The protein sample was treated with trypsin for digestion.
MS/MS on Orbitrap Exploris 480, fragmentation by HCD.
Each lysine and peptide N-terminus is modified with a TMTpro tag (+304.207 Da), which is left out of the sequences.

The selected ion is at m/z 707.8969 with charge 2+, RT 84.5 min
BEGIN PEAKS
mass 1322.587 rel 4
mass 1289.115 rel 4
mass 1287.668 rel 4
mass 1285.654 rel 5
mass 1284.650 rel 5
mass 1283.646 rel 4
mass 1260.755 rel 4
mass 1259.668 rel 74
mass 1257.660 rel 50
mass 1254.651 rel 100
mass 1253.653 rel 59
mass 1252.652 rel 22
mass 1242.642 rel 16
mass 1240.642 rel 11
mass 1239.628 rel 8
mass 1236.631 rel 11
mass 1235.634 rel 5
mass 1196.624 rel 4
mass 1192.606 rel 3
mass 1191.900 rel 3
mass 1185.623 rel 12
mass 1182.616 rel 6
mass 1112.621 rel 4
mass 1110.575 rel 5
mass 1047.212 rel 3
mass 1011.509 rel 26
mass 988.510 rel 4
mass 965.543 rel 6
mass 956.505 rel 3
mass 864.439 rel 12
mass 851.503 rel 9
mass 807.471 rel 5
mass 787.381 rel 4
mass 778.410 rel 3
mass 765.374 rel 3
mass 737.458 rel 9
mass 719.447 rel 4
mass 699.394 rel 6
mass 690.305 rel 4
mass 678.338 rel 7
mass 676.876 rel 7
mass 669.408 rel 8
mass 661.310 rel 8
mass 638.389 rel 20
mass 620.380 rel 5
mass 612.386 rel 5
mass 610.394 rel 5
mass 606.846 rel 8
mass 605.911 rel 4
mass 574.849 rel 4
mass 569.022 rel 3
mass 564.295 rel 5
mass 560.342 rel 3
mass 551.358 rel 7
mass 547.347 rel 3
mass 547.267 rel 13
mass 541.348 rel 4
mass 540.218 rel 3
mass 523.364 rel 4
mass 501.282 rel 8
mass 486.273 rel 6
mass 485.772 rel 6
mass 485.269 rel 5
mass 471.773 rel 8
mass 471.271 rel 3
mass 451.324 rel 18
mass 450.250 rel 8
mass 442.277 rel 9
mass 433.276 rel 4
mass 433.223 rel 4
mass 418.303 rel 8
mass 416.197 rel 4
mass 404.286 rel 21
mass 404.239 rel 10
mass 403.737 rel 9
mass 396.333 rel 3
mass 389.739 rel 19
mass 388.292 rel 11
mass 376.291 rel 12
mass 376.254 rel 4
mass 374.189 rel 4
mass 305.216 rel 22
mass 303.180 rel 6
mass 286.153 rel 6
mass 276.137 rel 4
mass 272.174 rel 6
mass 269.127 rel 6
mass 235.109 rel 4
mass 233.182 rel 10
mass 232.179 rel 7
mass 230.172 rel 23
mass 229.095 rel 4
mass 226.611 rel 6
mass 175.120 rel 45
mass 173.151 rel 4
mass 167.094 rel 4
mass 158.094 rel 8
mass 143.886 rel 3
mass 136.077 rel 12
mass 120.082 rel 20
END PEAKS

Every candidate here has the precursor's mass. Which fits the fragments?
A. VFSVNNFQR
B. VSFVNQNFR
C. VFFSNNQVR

A
Compare the matched b and y ions: 14 for A, 9 for B and 6 for C.

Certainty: 99%
Assigned peaks: {"y1": 175.120, "y2": 303.180, "y3": 450.250, "y4": 564.295, "y5": 678.338, "y7": 864.439, "y8": 1011.509, "b1": 404.286, "b2": 551.358, "b3": 638.389, "b4": 737.458, "b5": 851.503, "b6": 965.543, "b7": 1112.621, "y1-NH3": 158.094, "y2-NH3": 286.153, "y3-NH3": 433.223, "y4-NH3": 547.267, "y5-NH3": 661.310, "b3-H2O": 620.380, "b4-H2O": 719.447, "a1": 376.291, "a2": 523.364, "a3": 610.394, "imm. F": 120.082, "whole tag": 305.216}